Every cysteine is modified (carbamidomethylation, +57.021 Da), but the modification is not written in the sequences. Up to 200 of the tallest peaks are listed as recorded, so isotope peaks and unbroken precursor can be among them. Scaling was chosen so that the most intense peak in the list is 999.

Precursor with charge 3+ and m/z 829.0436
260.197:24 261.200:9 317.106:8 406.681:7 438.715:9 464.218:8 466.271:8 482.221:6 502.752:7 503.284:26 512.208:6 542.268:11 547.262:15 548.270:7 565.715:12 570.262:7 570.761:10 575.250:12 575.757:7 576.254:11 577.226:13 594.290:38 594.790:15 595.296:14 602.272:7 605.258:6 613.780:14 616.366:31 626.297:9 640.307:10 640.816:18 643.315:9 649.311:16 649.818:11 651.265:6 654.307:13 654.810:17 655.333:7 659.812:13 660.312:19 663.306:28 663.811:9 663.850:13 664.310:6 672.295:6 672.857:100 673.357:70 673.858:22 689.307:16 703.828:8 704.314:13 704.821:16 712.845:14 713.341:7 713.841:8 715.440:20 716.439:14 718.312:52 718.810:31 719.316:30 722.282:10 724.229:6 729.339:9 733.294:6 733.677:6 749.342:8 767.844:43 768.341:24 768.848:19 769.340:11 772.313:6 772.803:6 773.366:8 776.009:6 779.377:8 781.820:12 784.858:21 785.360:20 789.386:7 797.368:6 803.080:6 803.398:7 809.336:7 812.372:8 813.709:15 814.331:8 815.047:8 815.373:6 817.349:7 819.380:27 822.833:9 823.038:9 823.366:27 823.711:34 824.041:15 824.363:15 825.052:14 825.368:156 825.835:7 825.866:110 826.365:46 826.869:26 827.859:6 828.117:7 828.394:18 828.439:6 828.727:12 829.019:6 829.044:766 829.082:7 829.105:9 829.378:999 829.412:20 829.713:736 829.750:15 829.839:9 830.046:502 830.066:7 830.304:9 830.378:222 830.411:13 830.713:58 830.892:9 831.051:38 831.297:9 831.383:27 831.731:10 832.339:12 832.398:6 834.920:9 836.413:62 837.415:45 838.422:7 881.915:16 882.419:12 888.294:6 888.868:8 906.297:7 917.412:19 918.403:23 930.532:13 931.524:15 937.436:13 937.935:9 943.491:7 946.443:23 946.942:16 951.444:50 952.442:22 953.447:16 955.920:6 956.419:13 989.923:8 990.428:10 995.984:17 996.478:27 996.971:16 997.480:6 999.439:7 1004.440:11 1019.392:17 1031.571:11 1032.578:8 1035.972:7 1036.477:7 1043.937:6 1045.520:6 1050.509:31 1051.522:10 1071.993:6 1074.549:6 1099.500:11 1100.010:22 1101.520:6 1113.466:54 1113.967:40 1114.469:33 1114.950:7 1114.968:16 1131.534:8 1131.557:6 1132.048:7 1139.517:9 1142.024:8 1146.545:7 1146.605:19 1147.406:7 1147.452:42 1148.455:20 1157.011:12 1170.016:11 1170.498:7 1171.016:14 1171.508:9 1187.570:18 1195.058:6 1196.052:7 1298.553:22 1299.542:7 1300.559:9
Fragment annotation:
| m/z | ion |
|---|---|
| 260.197 | y2 |
| 261.200 | y2 isotope |
| 575.250 | b10-H2O^2 |
| 577.226 | internal PYSND |
| 594.290 | y10^2 |
| 594.790 | y10^2 isotope |
| 595.296 | y10^2 2nd isotope |
| 602.272 | b5 |
| 659.812 | y11^2 |
| 660.312 | y11^2 isotope |
| 689.307 | b6 |
| 718.312 | b12^2 |
| 718.810 | b12^2 isotope |
| 719.316 | b12^2 2nd isotope |
| 767.844 | b13^2 |
| 768.341 | b13^2 isotope |
| 768.848 | b13^2 2nd isotope |
| 784.858 | y13^2 |
| 785.360 | y13^2 isotope |
| 819.380 | y7-NH3 |
| 823.038 | precursor-H2O^3 |
| 823.366 | precursor-NH3^3 |
| 825.368 | b14^2 |
| 825.866 | b14^2 isotope |
| 826.365 | b14^2 2nd isotope |
| 826.869 | b14^2 3rd isotope |
| 829.044 | precursor^3 |
| 829.378 | precursor^3 isotope |
| 829.713 | precursor^3 2nd isotope |
| 830.046 | precursor^3 3rd isotope |
| 836.413 | y7 |
| 837.415 | y7 isotope |
| 838.422 | y7 2nd isotope |
| 917.412 | b8 |
| 951.444 | y8 |
| 952.442 | y8 isotope |
| 953.447 | y8 2nd isotope |
| 989.923 | b17-H2O^2 |
| 990.428 | b17-H2O^2 isotope |
| 1004.440 | b9 |
| 1050.509 | y9 |
| 1071.993 | y18^2 |
| 1113.466 | b19^2 |
| 1113.967 | b19^2 isotope |
| 1114.469 | b19^2 2nd isotope |
| 1114.968 | b19^2 3rd isotope |
| 1170.016 | b20^2 |
| 1187.570 | y10 |
| 1298.553 | b11 |
First choice: RADMQSIDSYMHVDPYSNDIK - confident, 99%
Modified residues: none | Elemental formula: C105H161N29O37S2 | Mass error: +1.6 ppm | Bond coverage: 12 of 20 | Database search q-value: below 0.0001 | Observed mass: 2484.109 Da | Order taken from the database: R1-D3, M4-Q5, I7-D8, P15-D19

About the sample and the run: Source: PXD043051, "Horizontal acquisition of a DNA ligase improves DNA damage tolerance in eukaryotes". Sampled organism(s): Adineta vaga. Conditions of this sample: material: whole animal soluble protein extract. enzyme=trypsin. Instrument of acquisition: timsTOF Pro.